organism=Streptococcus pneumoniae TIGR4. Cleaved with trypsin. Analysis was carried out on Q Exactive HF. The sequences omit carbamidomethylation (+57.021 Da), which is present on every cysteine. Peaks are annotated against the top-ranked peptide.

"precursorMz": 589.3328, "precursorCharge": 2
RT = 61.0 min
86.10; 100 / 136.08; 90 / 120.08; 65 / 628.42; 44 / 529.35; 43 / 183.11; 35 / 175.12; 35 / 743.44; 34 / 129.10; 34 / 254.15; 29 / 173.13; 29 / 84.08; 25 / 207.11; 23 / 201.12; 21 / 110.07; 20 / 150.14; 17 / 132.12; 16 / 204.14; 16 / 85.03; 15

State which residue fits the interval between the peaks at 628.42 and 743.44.
gap=115.02; residue=aspartate (D); residue mass=115.03

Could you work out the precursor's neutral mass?
Multiplying (m/z − 1.00728) by 2 gives a neutral mass of 1176.651 Da.

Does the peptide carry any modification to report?
No, there is none to report.

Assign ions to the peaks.
y1 +R (175.12) | y5 (529.35) | y6 +V (628.42) | y7 +D (743.44) | b2 +LS (201.12) | b2-H2O (183.11) | b3-H2O (254.15) | a2 (173.13) | imm. L/I (86.10) | imm. Y (136.08)

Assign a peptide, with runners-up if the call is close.
LSAYDVAIVAR, high, 99%

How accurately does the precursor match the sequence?
The deviation from the calculated m/z of 589.3324 is +0.7 ppm.

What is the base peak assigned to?
The ion imm. L/I gives the peak at m/z 86.10; it corresponds to the immonium ion of leucine or isoleucine.